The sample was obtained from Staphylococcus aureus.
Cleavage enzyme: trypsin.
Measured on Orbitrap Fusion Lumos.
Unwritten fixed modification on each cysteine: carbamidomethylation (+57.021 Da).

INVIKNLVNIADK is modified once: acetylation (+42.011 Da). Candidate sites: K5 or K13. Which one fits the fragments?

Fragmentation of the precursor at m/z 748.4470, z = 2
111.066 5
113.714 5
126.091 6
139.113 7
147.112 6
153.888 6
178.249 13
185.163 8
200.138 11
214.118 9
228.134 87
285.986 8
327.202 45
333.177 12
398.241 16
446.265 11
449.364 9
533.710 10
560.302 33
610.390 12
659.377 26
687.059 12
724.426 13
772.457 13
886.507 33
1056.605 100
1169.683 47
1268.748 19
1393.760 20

With the modification at K5, the peptide reads INVIK[Acetyl]NLVNIADK. Checked against y5 at 560.302, y6 at 659.377 and y8 at 886.507: K5 fits, no fit for K13.

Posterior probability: 0.90
Annotated peaks: 147.112 = y1, 333.177 = y3, 446.265 = y4, 560.302 = y5, 659.377 = y6, 772.457 = y7, 886.507 = y8, 1056.605 = y9, 1169.683 = y10, 1268.748 = y11, 228.134 = b2, 327.202 = b3, 610.390 = b5, 724.426 = b6, 200.138 = a2, 214.118 = internal-NV, 398.241 = internal-IK[Acetyl]N, 126.091 = imm(K(ac)-NH3)